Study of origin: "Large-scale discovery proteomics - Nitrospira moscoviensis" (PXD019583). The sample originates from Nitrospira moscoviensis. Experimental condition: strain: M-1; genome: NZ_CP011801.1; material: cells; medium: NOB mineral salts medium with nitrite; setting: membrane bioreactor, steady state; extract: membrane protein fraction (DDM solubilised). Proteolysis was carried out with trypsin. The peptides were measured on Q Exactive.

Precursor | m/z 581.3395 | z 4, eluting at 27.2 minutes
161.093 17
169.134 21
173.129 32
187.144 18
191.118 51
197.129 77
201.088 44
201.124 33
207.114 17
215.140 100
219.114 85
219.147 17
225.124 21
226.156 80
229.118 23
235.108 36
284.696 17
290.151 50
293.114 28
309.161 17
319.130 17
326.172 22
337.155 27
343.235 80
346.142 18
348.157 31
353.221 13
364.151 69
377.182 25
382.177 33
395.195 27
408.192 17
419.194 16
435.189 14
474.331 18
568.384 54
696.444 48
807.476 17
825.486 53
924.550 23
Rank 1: ELTSLGLKEAKDLVEGAPKPVK
Est. probability: 60%
Annotated peaks: 343.235 [y3], 568.384 [y5], 284.696 [y5++], 696.444 [y7], 825.486 [y8], 924.550 [y9], 807.476 [y8-H2O], 225.124 [b2-H2O], 326.172 [b3-H2O], 215.140 [a2]